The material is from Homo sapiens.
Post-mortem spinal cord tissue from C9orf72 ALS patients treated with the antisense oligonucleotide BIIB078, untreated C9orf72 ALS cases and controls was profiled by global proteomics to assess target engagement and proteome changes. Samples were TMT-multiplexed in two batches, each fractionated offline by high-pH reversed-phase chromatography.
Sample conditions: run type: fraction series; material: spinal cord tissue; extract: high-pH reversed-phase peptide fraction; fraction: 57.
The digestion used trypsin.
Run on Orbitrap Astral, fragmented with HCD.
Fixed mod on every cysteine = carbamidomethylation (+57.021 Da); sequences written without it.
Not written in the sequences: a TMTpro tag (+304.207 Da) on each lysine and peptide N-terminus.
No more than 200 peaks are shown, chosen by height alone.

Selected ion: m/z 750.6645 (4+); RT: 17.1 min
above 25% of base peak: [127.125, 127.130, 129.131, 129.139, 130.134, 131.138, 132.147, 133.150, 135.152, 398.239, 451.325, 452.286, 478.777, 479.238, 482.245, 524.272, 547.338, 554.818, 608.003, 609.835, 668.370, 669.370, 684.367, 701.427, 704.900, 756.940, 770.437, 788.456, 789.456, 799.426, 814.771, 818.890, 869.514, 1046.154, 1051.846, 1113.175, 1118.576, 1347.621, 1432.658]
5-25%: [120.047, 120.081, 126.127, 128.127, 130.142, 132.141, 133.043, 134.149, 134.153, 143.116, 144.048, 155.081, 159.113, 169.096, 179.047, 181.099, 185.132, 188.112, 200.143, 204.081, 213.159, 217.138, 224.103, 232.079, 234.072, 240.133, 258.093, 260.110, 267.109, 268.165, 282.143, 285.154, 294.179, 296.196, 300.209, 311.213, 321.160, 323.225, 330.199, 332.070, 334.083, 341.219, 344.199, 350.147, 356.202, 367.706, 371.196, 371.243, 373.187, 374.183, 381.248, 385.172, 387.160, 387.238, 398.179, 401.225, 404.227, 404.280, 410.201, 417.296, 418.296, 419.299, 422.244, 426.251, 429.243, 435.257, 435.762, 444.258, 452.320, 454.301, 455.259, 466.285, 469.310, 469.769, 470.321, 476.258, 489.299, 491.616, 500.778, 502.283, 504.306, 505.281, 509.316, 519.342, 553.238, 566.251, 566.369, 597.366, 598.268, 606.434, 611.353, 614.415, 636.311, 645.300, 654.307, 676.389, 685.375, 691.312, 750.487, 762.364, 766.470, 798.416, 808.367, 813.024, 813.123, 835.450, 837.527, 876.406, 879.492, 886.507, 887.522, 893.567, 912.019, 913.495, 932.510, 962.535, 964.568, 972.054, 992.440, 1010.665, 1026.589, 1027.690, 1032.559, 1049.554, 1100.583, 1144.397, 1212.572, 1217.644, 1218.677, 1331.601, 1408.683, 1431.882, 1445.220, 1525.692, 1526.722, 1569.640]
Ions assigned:
y1: 451.325
y2: 611.353
y3: 668.370
y4: 799.426
y10++: 676.389
y11++: 704.900
b2: 547.338
b4: 701.427
b5: 788.456
b6: 887.522
b8: 1118.576
b9: 1217.644
b5-H2O: 770.437
b6-H2O: 869.514
b8-H2O: 1100.583
a2: 519.342
int. GLGG: 285.154
int. VGLA: 341.219
int. VIM: 344.199
Imm-F: 120.081
Imm-C(cam): 133.043
reporter: 126.127
reporter: 127.125
reporter: 127.130
reporter: 128.127
reporter: 129.131
reporter: 129.139
reporter: 130.134
reporter: 130.142
reporter: 131.138
reporter: 132.141
reporter: 132.147
reporter: 133.150
reporter: 134.149
reporter: 134.153
reporter: 135.152
y3 isotope: 669.370
b5 isotope: 789.456
Call: LEPGSVCAVFGLGGVGLAVIMGCK, very likely, 90%
Chemical formula: C121[13C]14H225N29[15N]4O36S3 | Explained intensity: 38% | Species: Homo sapiens | Measured neutral mass: 2998.629 Da | Order not fixed by the main ion series: L1-E2, P3-G4, C7-A8, F10-G13, V15-I20